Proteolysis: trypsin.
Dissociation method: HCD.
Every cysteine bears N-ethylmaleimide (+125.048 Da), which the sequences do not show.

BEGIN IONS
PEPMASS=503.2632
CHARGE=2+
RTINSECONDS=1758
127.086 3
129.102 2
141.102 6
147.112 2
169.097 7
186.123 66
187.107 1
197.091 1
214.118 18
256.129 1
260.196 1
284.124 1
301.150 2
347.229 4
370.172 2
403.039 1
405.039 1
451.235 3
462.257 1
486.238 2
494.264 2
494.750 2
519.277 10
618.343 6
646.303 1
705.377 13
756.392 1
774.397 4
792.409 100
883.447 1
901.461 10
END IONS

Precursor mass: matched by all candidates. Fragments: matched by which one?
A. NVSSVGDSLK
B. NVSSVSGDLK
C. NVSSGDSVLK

Option A, NVSSVGDSLK. b and y ions matched: 10 for A, 8 for B and 7 for C.

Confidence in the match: 99%
What each peak is: y1 = 147.112 | y2 = 260.196 | y3 = 347.229 | y4 = 462.257 | y5 = 519.277 | y6 = 618.343 | y7 = 705.377 | y8 = 792.409 | b2 = 214.118 | b3 = 301.150 | y1-H2O = 129.102 | y8-H2O = 774.397 | b2-NH3 = 197.091 | b3-NH3 = 284.124 | b4-H2O = 370.172 | a2 = 186.123 | p-H2O++ = 494.264 | p-NH3++ = 494.750 | internal VS-H2O = 169.097 | internal VS = 187.107